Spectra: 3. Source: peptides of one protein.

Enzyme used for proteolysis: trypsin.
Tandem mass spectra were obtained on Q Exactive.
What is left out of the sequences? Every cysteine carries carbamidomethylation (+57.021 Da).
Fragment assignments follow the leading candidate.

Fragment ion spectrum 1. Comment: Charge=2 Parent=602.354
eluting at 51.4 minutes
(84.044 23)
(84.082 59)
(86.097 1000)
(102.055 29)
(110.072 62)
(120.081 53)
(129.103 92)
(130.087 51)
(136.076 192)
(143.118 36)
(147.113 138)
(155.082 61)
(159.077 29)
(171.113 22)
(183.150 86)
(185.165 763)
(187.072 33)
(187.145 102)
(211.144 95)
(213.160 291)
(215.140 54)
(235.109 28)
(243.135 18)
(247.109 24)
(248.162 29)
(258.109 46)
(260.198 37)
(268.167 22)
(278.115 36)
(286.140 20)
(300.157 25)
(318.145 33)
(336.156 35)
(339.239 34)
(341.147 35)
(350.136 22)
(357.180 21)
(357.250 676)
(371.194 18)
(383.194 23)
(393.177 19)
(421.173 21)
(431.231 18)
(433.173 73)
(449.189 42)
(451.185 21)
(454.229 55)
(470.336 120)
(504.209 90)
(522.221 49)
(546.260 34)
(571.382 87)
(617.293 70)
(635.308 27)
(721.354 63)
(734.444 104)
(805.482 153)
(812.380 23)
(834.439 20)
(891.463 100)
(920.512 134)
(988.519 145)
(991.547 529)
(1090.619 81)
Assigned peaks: [(147.11, "y1+"), (260.20, "y2+"), (357.25, "y3+"), (470.34, "y4+"), (571.38, "y5+"), (734.44, "y6+"), (805.48, "y7+"), (920.51, "y8+"), (991.55, "y9+"), (1090.62, "y10+"), (213.16, "b2+"), (129.10, "y1-H2O+"), (130.09, "y1-NH3+"), (339.24, "y3-H2O+"), (185.17, "a2+"), (143.12, "internal VA-CO"), (159.08, "internal AD-CO"), (171.11, "internal VA"), (183.15, "internal LP-CO"), (187.07, "internal AD"), (187.15, "internal TL-CO"), (211.14, "internal LP"), (215.14, "internal TL"), (235.11, "internal AY"), (258.11, "internal ADA"), (286.14, "internal VAD"), (318.15, "internal AYT-H2O"), (336.16, "internal AYT"), (350.14, "internal DAY"), (357.18, "internal VADA"), (421.17, "internal ADAY"), (451.19, "internal DAYT"), (84.08, "imm(K-NH3)"), (86.10, "imm(L/I)"), (136.08, "imm(Y)")]
Best hit: IVADAYTLPIK
P(correct): 0.99

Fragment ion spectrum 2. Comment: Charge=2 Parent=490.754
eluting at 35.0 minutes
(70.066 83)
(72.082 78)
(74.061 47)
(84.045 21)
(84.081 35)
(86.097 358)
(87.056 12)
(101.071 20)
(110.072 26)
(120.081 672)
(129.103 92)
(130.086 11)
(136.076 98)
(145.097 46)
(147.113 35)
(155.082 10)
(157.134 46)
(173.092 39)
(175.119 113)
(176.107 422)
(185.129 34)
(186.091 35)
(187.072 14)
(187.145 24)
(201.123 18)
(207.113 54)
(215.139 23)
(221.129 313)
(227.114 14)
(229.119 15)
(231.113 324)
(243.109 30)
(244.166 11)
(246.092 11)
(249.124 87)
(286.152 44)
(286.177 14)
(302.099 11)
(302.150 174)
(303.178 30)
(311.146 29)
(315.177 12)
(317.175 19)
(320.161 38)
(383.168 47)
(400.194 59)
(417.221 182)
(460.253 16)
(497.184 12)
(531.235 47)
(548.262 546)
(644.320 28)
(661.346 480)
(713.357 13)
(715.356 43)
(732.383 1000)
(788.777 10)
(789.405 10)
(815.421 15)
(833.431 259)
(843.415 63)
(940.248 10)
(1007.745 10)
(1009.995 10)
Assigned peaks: [(175.12, "y1+"), (303.18, "y2+"), (417.22, "y3+"), (548.26, "y4+"), (661.35, "y5+"), (732.38, "y6+"), (833.43, "y7+"), (249.12, "b2+"), (320.16, "b3+"), (286.15, "y2-NH3+"), (400.19, "y3-NH3+"), (531.24, "y4-NH3+"), (644.32, "y5-NH3+"), (715.36, "y6-NH3+"), (815.42, "y7-H2O+"), (231.11, "b2-H2O+"), (302.15, "b3-H2O+"), (221.13, "a2+"), (145.10, "internal TA-CO"), (155.08, "internal TA-H2O"), (157.13, "internal AL-CO"), (173.09, "internal TA"), (185.13, "internal AL"), (243.11, "internal NQ"), (246.09, "internal MN"), (286.18, "internal TAL"), (74.06, "imm(T)"), (84.05, "imm(Q-NH3)"), (86.10, "imm(L/I)"), (87.06, "imm(N)"), (101.07, "imm(Q)"), (120.08, "imm(F)")]
Best hit: FTALMNQR
P(correct): 0.99

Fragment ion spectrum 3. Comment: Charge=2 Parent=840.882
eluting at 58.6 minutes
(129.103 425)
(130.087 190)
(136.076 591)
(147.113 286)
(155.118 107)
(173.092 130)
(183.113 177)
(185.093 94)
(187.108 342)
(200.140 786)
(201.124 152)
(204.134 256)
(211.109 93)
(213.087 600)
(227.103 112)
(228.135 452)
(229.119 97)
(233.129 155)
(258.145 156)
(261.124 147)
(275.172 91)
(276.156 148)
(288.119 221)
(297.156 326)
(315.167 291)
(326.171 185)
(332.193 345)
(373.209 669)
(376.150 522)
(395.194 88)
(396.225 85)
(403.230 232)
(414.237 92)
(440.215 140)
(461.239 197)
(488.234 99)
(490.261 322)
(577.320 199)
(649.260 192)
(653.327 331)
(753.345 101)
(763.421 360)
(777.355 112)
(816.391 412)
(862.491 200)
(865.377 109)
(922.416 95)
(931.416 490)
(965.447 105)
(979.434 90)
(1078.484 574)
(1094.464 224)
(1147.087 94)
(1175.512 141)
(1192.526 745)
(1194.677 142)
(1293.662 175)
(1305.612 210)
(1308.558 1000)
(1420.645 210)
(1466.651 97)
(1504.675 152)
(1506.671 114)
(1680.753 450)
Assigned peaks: [(147.11, "y1+"), (204.13, "y2+"), (275.17, "y3+"), (332.19, "y4+"), (403.23, "y5+"), (490.26, "y6+"), (653.33, "y7+"), (816.39, "y8+"), (931.42, "y9+"), (1078.48, "y10+"), (1192.53, "y11+"), (1305.61, "y12+"), (1420.65, "y13+"), (261.12, "b2+"), (376.15, "b3+"), (865.38, "b7+"), (129.10, "y1-H2O+"), (130.09, "y1-NH3+"), (187.11, "y2-NH3+"), (258.15, "y3-NH3+"), (315.17, "y4-NH3+"), (233.13, "a2+"), (1680.75, "p+"), (185.09, "internal PD-CO"), (201.12, "internal DI-CO"), (213.09, "internal PD"), (229.12, "internal DI"), (326.17, "internal PDI"), (440.22, "internal PDIN"), (136.08, "imm(Y)")]
Best hit: YPDINFDYYSAGAGK
P(correct): 0.99
Likely also present: NISVQVIDDDKGCTLVSVSTLEK (3+, m/z 840.77): b2+ 228.14, y2+ 276.16, b4+ 414.24, y5+ 577.32, y7+ 763.42, y8+ 862.49

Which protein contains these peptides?
ABC transporter substrate-binding protein (FUT82_16130, A0A0B7GUW2, Treponema phagedenis).

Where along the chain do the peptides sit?
YPDINFDYYSAGAGK (55-69), IVADAYTLPIK (278-288), FTALMNQR (328-335).

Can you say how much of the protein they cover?
They cover 34 of 335 residues (10%).